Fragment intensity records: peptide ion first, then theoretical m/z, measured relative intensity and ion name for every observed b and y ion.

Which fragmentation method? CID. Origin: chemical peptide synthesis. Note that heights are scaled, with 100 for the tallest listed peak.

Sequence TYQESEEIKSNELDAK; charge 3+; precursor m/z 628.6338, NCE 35
(218.150, 1%) "y2"
(265.118, 7%) "b2"
(288.155, 1%) "y5^2"
(333.177, 1%) "y3"
(345.177, 1%) "y6^2"
(388.693, 1%) "y7^2"
(393.177, 1%) "b3"
(446.261, 1%) "y4"
(452.740, 2%) "y8^2"
(509.282, 3%) "y9^2"
(522.219, 2%) "b4"
(573.804, 2%) "y10^2"
(575.304, 1%) "y5"
(598.278, 2%) "b10^2"
(609.251, 1%) "b5"
(638.325, 1%) "y11^2"
(681.841, 9%) "y12^2"
(689.346, 1%) "y6"
(719.820, 1%) "b12^2"
(738.294, 1%) "b6"
(746.362, 26%) "y13^2"
(776.362, 2%) "b13^2"
(776.378, 2%) "y7"
(810.392, 100%) "y14^2"
(833.876, 2%) "b14^2"
(867.337, 1%) "b7"
(869.394, 1%) "b15^2"
(891.923, 3%) "y15^2"
(904.473, 1%) "y8"
(980.421, 1%) "b8"
(1017.557, 1%) "y9"
(1108.516, 1%) "b9"
(1146.600, 1%) "y10"
(1275.643, 1%) "y11"
(1438.633, 1%) "b12"

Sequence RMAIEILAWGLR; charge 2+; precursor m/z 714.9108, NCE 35
(288.149, 17%) "b2"
(288.203, 17%) "y2"
(345.224, 5%) "y3"
(358.216, 7%) "y6^2"
(359.186, 16%) "b3"
(414.244, 9%) "b7^2"
(472.270, 13%) "b4"
(479.279, 1%) "y8^2"
(531.304, 13%) "y4"
(535.821, 4%) "y9^2"
(571.313, 15%) "b10^2"
(571.340, 15%) "y10^2"
(601.313, 100%) "b5"
(602.341, 51%) "y5"
(636.860, 36%) "y11^2"
(715.425, 1%) "y6"
(827.481, 13%) "b7"
(828.509, 58%) "y7"
(898.518, 25%) "b8"
(957.552, 18%) "y8"
(1070.636, 16%) "y9"
(1084.597, 19%) "b9"
(1141.619, 35%) "b10"
(1141.673, 35%) "y10"
(1254.703, 30%) "b11"
(1272.713, 36%) "y11"

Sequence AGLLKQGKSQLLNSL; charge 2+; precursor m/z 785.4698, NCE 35
(219.134, 1%) "y2"
(242.150, 20%) "b3"
(333.177, 8%) "y3"
(355.234, 29%) "b4"
(442.272, 8%) "b9^2"
(446.261, 7%) "y4"
(451.769, 1%) "y8^2"
(480.280, 1%) "y9^2"
(483.329, 14%) "b5"
(506.301, 2%) "b10^2"
(559.345, 12%) "y5"
(562.843, 10%) "b11^2"
(608.356, 26%) "y11^2"
(611.388, 65%) "b6"
(619.385, 57%) "b12^2"
(664.898, 19%) "y12^2"
(668.409, 29%) "b7"
(676.406, 100%) "b13^2"
(687.404, 8%) "y6"
(719.922, 83%) "b14^2"
(721.440, 16%) "y13^2"
(749.951, 8%) "y14^2"
(774.436, 9%) "y7"
(796.504, 30%) "b8"
(883.536, 33%) "b9"
(902.531, 13%) "y8"
(959.552, 77%) "y9"
(1011.595, 34%) "b10"
(1087.611, 58%) "y10"
(1124.679, 60%) "b11"
(1215.706, 38%) "y11"
(1237.763, 65%) "b12"
(1328.790, 4%) "y12"
(1351.806, 2%) "b13"
(1438.838, 1%) "b14"
(1441.874, 1%) "y13"

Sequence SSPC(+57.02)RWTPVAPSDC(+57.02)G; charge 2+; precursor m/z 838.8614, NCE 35
(236.070, 1%) "y2"
(272.124, 1%) "b3"
(351.097, 2%) "y3"
(432.155, 1%) "b4"
(438.129, 1%) "y4"
(438.195, 1%) "b7^2"
(486.721, 1%) "b8^2"
(535.182, 82%) "y5"
(536.256, 14%) "b9^2"
(571.774, 1%) "b10^2"
(588.256, 3%) "b5"
(606.219, 48%) "y6"
(620.301, 1%) "b11^2"
(623.288, 1%) "y11^2"
(663.817, 1%) "b12^2"
(703.303, 1%) "y12^2"
(705.287, 1%) "y7"
(721.330, 3%) "b13^2"
(751.829, 56%) "y13^2"
(774.335, 8%) "b6"
(795.345, 1%) "y14^2"
(801.345, 10%) "b14^2"
(802.340, 70%) "y8"
(875.383, 66%) "b7"
(903.388, 5%) "y9"
(972.436, 1%) "b8"
(1071.504, 50%) "b9"
(1089.467, 1%) "y10"
(1142.541, 100%) "b10"
(1239.594, 1%) "b11"
(1245.568, 1%) "y11"
(1326.626, 1%) "b12"
(1405.599, 1%) "y12"
(1441.653, 3%) "b13"
(1502.651, 1%) "y13"

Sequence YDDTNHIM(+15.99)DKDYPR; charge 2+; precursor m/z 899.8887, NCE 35
(272.172, 5%) "y2"
(279.098, 1%) "b2"
(394.124, 2%) "b3"
(430.183, 1%) "b7^2"
(435.235, 100%) "y3"
(470.713, 1%) "y7^2"
(495.172, 2%) "b4"
(527.255, 1%) "y8^2"
(550.262, 12%) "y4"
(561.214, 1%) "b9^2"
(595.785, 7%) "y9^2"
(609.215, 3%) "b5"
(625.261, 1%) "b10^2"
(652.806, 5%) "y10^2"
(678.357, 76%) "y5"
(703.330, 44%) "y11^2"
(746.274, 20%) "b6"
(760.844, 80%) "y12^2"
(764.306, 2%) "b12^2"
(793.384, 17%) "y6"
(818.357, 5%) "y13^2"
(859.358, 83%) "b7"
(940.419, 27%) "y7"
(1006.393, 7%) "b8"
(1053.503, 18%) "y8"
(1121.420, 48%) "b9"
(1190.562, 14%) "y9"
(1249.515, 10%) "b10"
(1304.605, 4%) "y10"
(1364.542, 44%) "b11"
(1405.653, 1%) "y11"
(1520.680, 1%) "y12"
(1527.606, 9%) "b12"
(1624.658, 1%) "b13"

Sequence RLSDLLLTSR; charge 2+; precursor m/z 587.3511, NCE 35
(175.119, 4%) "y1"
(262.151, 3%) "y2"
(270.192, 3%) "b2"
(293.171, 1%) "b5^2"
(295.187, 1%) "y5^2"
(349.713, 1%) "b6^2"
(357.224, 3%) "b3"
(363.199, 2%) "y3"
(406.255, 1%) "b7^2"
(409.243, 1%) "y7^2"
(452.759, 1%) "y8^2"
(456.779, 2%) "b8^2"
(472.251, 91%) "b4"
(476.283, 3%) "y4"
(500.295, 1%) "b9^2"
(509.301, 2%) "y9^2"
(589.367, 1%) "y5"
(698.420, 11%) "b6"
(702.451, 100%) "y6"
(811.504, 14%) "b7"
(817.478, 5%) "y7"
(904.510, 8%) "y8"
(912.551, 9%) "b8"
(999.583, 10%) "b9"
(1017.594, 14%) "y9"

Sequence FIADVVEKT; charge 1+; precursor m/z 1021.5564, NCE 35
(332.197, 3%) "b3"
(377.203, 5%) "y3"
(447.224, 28%) "b4"
(476.271, 24%) "y4"
(546.292, 59%) "b5"
(575.340, 27%) "y5"
(645.361, 64%) "b6"
(690.367, 16%) "y6"
(761.404, 21%) "y7"
(774.403, 100%) "b7"
(874.488, 4%) "y8"
(902.498, 57%) "b8"

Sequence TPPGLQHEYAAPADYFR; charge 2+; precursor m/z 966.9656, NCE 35
(296.160, 1%) "b3"
(322.187, 1%) "y2"
(353.182, 1%) "b4"
(466.266, 2%) "b5"
(485.251, 24%) "y3"
(537.256, 1%) "y9^2"
(583.285, 1%) "b11^2"
(594.325, 4%) "b6"
(600.278, 3%) "y4"
(631.812, 1%) "b12^2"
(667.330, 1%) "b13^2"
(670.307, 2%) "y11^2"
(671.315, 2%) "y5"
(724.844, 1%) "b14^2"
(731.383, 4%) "b7"
(734.336, 1%) "y12^2"
(768.367, 52%) "y6"
(790.878, 1%) "y13^2"
(806.376, 1%) "b15^2"
(839.405, 24%) "y7"
(860.426, 13%) "b8"
(867.915, 100%) "y15^2"
(879.910, 1%) "b16^2"
(910.442, 17%) "y8"
(916.442, 39%) "y16^2"
(1023.489, 7%) "b9"
(1073.505, 24%) "y9"
(1094.526, 13%) "b10"
(1165.564, 28%) "b11"
(1202.548, 14%) "y10"
(1262.616, 1%) "b12"
(1333.654, 1%) "b13"
(1339.607, 26%) "y11"
(1448.680, 14%) "b14"
(1467.665, 6%) "y12"
(1580.749, 1%) "y13"
(1611.744, 1%) "b15"
(1637.771, 19%) "y14"
(1734.823, 13%) "y15"
(1758.812, 2%) "b16"

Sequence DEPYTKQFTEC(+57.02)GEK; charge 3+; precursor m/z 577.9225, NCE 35
(245.077, 11%) "b2"
(247.107, 1%) "y4^2"
(276.155, 1%) "y2"
(311.629, 1%) "y5^2"
(333.177, 1%) "y3"
(342.130, 1%) "b3"
(362.153, 1%) "y6^2"
(367.671, 1%) "b6^2"
(431.701, 1%) "b7^2"
(435.687, 1%) "y7^2"
(493.208, 1%) "y4"
(499.716, 2%) "y8^2"
(505.193, 2%) "b4"
(505.235, 2%) "b8^2"
(555.759, 3%) "b9^2"
(563.763, 1%) "y9^2"
(606.241, 1%) "b5"
(614.287, 1%) "y10^2"
(620.280, 1%) "b10^2"
(622.250, 2%) "y5"
(695.819, 9%) "y11^2"
(700.295, 1%) "b11^2"
(723.298, 3%) "y6"
(728.806, 1%) "b12^2"
(734.336, 1%) "b6"
(744.345, 100%) "y12^2"
(793.327, 1%) "b13^2"
(862.394, 1%) "b7"
(870.366, 1%) "y7"
(998.425, 1%) "y8"
(1009.463, 1%) "b8"
(1110.510, 1%) "b9"